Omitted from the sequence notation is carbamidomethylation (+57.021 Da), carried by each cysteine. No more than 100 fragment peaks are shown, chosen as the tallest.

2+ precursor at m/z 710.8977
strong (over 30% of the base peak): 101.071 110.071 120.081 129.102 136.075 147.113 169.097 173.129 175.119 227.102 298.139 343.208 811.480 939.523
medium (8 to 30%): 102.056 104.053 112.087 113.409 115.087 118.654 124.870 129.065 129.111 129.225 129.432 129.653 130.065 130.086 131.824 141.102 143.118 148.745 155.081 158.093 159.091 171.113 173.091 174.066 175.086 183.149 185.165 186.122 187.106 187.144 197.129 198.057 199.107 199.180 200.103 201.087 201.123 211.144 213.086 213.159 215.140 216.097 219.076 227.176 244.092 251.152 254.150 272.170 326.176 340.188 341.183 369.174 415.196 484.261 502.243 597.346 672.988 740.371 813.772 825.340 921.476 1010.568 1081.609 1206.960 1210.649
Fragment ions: {"y_1 +R": 175.119, "y_4 +ATH": 484.261, "y_5 +L": 597.346, "y_7 +TL": 811.480, "y_9 +AQ": 1010.568, "y_10 +A": 1081.609, "y_11 +E": 1210.649, "b_2 +LP": 211.144, "b_3 +E": 340.188, "y_1-NH3": 158.093, "a_2": 183.149, "int PEA": 298.139, "int PEAA": 369.174, "imm(Q)": 101.071, "imm(E)": 102.056, "imm(H)": 110.071, "imm(R-NH3)": 112.087}
Proposed peptide: LPEAAQTLLATHR (prob. 99%)
Mods: none
Formula: C62H105N19O19
Share of listed intensity explained: 31%
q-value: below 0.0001
Protein match: Transcription-repair-coupling factor (mfd, A0ABR4RKZ4)
Location: 1062-1074
Organism: Bordetella bronchiseptica
Measured neutral mass: 1419.781 Da
Order not shown by the fragments: L1-P2, A5-Q6, T7-L8, A10-H12

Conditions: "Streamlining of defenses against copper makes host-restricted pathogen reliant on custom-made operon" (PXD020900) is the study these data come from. The sample derives from Bordetella bronchiseptica. The sample: material: cells; medium: Stainer-Scholte medium. Digestion enzyme: trypsin. Instrument: Q Exactive.